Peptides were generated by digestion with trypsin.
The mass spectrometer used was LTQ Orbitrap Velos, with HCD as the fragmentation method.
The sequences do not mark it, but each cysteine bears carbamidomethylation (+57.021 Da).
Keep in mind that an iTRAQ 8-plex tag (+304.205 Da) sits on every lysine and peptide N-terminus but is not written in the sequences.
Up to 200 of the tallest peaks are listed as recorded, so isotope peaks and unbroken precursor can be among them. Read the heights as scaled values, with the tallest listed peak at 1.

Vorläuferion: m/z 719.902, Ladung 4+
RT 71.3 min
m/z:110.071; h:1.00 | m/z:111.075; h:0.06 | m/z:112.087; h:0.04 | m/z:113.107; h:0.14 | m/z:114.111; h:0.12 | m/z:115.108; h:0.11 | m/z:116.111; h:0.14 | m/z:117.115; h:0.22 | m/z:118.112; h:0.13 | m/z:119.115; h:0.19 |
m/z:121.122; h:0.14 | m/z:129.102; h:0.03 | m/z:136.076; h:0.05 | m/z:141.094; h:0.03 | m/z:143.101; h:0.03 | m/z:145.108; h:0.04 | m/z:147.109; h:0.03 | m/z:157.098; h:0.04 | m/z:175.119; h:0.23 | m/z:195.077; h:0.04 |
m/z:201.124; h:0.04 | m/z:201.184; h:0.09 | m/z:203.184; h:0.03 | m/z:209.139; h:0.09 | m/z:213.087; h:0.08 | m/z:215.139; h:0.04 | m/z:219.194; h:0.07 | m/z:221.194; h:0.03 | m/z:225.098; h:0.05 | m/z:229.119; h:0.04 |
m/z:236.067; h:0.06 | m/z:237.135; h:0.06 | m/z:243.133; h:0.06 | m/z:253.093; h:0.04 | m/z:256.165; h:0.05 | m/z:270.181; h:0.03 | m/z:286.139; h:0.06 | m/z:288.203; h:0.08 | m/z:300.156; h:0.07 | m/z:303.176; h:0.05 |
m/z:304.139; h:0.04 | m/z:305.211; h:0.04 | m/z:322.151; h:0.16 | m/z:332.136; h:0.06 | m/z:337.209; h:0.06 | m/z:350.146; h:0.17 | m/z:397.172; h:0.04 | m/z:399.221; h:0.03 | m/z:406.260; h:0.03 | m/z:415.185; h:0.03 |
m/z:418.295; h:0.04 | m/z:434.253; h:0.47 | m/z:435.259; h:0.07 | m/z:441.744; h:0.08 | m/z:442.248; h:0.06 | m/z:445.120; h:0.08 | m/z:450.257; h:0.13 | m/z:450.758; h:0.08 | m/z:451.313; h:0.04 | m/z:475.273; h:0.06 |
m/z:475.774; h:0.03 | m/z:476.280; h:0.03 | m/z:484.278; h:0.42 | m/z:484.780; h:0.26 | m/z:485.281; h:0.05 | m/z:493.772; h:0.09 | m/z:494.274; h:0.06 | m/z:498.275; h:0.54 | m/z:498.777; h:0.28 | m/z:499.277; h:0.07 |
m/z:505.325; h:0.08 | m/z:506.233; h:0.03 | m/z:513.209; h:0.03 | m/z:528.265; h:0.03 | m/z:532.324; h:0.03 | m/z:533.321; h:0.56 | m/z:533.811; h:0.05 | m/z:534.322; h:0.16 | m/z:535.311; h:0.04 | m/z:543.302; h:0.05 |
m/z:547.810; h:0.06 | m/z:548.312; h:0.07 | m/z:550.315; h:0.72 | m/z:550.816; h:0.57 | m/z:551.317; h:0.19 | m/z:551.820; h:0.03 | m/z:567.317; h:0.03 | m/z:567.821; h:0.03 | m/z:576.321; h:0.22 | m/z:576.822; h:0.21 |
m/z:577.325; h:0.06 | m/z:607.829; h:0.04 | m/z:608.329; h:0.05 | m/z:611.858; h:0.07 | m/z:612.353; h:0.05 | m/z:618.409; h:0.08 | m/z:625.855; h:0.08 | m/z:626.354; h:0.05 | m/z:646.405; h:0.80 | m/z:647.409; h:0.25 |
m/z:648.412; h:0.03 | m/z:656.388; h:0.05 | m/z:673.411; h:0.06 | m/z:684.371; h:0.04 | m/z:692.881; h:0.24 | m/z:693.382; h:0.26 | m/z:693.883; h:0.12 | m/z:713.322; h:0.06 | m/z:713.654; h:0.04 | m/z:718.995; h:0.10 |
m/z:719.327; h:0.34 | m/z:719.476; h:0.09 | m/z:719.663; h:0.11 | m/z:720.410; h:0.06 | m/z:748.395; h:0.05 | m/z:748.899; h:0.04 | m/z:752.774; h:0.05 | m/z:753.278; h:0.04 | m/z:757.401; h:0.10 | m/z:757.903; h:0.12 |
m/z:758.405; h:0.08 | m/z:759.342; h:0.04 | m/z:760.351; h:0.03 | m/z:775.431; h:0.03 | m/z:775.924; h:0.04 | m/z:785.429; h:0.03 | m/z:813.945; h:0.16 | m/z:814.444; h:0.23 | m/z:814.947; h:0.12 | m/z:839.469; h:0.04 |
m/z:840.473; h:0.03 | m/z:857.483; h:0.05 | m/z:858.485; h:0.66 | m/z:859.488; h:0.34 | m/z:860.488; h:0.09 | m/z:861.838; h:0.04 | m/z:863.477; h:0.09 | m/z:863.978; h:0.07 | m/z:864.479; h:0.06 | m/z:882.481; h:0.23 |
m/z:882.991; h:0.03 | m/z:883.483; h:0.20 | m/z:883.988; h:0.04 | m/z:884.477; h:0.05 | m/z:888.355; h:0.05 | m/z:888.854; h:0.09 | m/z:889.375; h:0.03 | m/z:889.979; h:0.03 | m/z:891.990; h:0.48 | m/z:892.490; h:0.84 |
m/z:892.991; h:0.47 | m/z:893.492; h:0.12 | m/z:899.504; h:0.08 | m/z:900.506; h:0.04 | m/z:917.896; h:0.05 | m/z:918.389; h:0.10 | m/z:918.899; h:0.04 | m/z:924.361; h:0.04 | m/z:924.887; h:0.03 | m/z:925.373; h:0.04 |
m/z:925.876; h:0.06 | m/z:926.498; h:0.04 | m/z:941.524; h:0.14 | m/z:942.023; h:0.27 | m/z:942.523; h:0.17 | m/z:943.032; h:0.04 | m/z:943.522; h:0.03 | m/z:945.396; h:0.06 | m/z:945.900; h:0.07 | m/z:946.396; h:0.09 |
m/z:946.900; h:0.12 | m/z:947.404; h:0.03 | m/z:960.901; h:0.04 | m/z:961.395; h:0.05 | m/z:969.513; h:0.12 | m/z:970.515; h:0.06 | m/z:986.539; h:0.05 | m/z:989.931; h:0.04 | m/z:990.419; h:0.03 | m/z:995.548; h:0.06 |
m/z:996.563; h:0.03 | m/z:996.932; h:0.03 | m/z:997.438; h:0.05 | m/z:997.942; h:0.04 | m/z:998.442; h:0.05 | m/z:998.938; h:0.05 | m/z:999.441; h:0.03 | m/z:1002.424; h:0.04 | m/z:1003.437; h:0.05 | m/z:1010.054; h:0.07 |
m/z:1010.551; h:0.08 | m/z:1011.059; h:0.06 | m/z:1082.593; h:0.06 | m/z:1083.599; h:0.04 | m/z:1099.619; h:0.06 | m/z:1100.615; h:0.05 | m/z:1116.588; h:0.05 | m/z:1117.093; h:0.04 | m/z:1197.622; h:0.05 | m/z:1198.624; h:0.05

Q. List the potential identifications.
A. EVLPDHVGVLEGIDLSPEITRQR - near certain, 99%

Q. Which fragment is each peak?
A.
immonium H 110.071
immonium H M+1 111.075
immonium R-NH3 112.087
reporter 113.107
reporter 114.111
reporter 115.108
reporter 116.111
reporter 117.115
reporter 118.112
reporter 119.115
reporter 121.122
internal-VG-CO 129.102
internal-VG 157.098
y1 175.119
internal-LS 201.124
internal-HV-CO 209.139
internal-PD 213.087
internal-IT 215.139
internal-DH-CO 225.098
internal-ID 229.119
internal-HV 237.135
internal-LE 243.133
internal-DH 253.093
internal-VGV 256.165
internal-GVL 270.181
internal-GID 286.139
internal-LEG 300.156
y2 303.176
whole tag 305.211
y5^2+ 337.209
internal-PDH 350.146
internal-GVLE 399.221
a1 406.260
internal-EGID 415.185
b1 434.253
b1 M+1 435.259
y7-NH3^2+ 441.744
y7-NH3^2+ M+1 442.248
y7^2+ 450.257
y7^2+ M+1 450.758
y8^2+ 493.772
y8^2+ M+1 494.274
b6^2+ 498.275
b6^2+ M+1 498.777
b6^2+ M+2 499.277
a2 505.325
internal-PDHVG 506.233
b2 533.321
b2 M+1 534.322
y4-NH3 543.302
b7^2+ 547.810
b7^2+ M+1 548.312
y9^2+ 550.315
y9^2+ M+1 550.816
y9^2+ M+2 551.317
y9^2+ M+3 551.820
b8-H2O^2+ 567.317
b8-H2O^2+ M+1 567.821
b8^2+ 576.321
b8^2+ M+1 576.822
b8^2+ M+2 577.325
y10^2+ 607.829
y10^2+ M+1 608.329
a3 618.409
b9^2+ 625.855
b9^2+ M+1 626.354
b3 646.405
b3 M+1 647.409
b3 M+2 648.412
y5-NH3 656.388
y5 673.411
y12-NH3^2+ 684.371
y12^2+ 692.881
y12^2+ M+1 693.382
y12^2+ M+2 693.883
y13-H2O^2+ 748.395
y13-H2O^2+ M+1 748.899
y13^2+ 757.401
y13^2+ M+1 757.903
y13^2+ M+2 758.405
b12^2+ 775.431
b12^2+ M+1 775.924
y6-NH3 785.429
y14^2+ 813.945
y14^2+ M+1 814.444
y14^2+ M+2 814.947
b5 858.485
b5 M+1 859.488
b5 M+2 860.488
y15^2+ 863.477
y15^2+ M+1 863.978
y15^2+ M+2 864.479
y7-NH3 882.481
y7-NH3 M+1 883.483
y7-NH3 M+2 884.477
y16^2+ 891.990
y16^2+ M+1 892.490
y16^2+ M+2 892.991
y16^2+ M+3 893.492
y7 899.504
y7 M+1 900.506
y17^2+ 941.524
y17^2+ M+1 942.023
y17^2+ M+2 942.523
y17^2+ M+3 943.032
y8-NH3 969.513
y8-NH3 M+1 970.515
y8 986.539
b6 995.548
b6 M+1 996.563
y18^2+ 1010.054
y18^2+ M+1 1010.551
y18^2+ M+2 1011.059
y9-NH3 1082.593
y9-NH3 M+1 1083.599
y9 1099.619
y9 M+1 1100.615
y10-NH3 1197.622
y10-NH3 M+1 1198.624